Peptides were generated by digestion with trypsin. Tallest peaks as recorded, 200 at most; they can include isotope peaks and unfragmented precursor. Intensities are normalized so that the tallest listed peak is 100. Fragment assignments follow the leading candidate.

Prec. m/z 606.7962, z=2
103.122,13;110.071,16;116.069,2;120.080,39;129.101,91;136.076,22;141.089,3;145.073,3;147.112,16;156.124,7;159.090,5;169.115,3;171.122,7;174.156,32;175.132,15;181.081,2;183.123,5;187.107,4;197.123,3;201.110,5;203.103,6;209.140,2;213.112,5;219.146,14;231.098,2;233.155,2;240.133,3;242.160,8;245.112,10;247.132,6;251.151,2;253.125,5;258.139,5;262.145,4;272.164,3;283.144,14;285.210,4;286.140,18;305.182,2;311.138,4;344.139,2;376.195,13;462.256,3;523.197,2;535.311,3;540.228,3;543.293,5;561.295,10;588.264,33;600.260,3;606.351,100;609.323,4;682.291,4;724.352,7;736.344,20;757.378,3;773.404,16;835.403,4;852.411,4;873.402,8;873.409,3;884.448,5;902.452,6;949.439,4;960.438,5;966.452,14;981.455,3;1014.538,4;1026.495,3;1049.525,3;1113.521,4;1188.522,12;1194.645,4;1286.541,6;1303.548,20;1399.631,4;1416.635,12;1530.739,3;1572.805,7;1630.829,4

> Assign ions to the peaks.
147.112 y(1) +K, 462.256 y(4) +TVD, 609.323 y(5) +F, 724.352 y(6) +D, 852.411 y(7) +Q, 966.452 y(8) +N, 1113.521 y(9) +F, 129.101 y(1)-H2O, 245.112 y(2)-NH3, 219.146 a(2), 120.080 imm(F)

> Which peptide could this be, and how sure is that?
VFNQDFTVDK
ID confidence: almost certain
Runners-up: none found

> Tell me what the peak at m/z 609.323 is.
At m/z 609.323: y(5), corresponding to the last 5 residues (FTVDK), charge 1+.